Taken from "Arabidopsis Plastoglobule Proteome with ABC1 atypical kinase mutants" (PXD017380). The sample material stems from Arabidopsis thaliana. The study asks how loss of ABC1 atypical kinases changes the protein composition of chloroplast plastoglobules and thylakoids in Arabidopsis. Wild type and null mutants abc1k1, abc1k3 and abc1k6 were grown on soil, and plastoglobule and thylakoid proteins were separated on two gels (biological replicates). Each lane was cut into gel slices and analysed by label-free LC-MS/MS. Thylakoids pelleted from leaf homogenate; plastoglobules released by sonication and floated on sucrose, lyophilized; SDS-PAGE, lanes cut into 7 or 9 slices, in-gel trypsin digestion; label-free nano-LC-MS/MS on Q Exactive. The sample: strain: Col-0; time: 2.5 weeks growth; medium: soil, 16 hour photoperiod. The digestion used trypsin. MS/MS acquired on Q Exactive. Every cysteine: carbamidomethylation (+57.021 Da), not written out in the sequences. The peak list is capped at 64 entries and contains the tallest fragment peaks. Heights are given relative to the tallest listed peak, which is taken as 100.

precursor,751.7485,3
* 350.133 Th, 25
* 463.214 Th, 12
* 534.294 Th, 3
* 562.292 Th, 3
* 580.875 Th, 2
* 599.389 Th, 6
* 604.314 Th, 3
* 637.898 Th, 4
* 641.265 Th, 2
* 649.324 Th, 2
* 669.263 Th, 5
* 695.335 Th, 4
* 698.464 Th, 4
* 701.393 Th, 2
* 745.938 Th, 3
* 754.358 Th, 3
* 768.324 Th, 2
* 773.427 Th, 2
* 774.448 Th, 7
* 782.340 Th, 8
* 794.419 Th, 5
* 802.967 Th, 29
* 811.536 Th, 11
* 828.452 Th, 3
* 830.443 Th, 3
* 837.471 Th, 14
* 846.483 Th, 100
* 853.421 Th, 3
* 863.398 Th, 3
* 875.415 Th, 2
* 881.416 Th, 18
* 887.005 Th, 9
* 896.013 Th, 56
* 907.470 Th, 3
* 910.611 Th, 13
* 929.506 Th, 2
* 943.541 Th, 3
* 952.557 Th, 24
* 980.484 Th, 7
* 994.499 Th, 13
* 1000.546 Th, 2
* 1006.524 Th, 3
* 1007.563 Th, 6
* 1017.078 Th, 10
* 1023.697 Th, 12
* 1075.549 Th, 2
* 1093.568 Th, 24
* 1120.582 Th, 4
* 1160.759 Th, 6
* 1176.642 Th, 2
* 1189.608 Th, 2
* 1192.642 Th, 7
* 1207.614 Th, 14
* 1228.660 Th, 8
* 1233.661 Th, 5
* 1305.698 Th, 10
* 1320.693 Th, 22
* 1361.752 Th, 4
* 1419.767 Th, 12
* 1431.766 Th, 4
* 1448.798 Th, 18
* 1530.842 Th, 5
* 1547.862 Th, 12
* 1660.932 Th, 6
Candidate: GYELVSGGTDNHLVLVNLKPK
Confidence: almost certain
Monoisotopic mass: 2252.2165 Da | Backbone bonds with an ion: 14 of 20 | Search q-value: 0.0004 | Measured neutral mass: 2252.224 Da | Order taken from the database: G1-Y2, T9-D10, N17-K21
Matched peaks: 599.39 [y5]; 698.46 [y6 +V]; 811.54 [y7 +L]; 910.61 [y8 +V]; 1023.70 [y9 +L]; 1160.76 [y10 +H]; 580.88 [y10++]; 637.90 [y11++ +N]; 745.94 [y13++ +TD]; 1547.86 [y14 +G]; 774.45 [y14++]; 802.97 [y15++ +G]; 846.48 [y16++ +S]; 896.01 [y17++ +V]; 952.56 [y18++ +L]; 1017.08 [y19++ +E]; 350.13 [b3 +GYE]; 463.21 [b4 +L]; 562.29 [b5 +V]; 649.32 [b6 +S]; 1530.84 [y14-NH3]; 837.47 [y16-H2O++]; 887.01 [y17-H2O++]; 943.54 [y18-H2O++]; 534.29 [a5]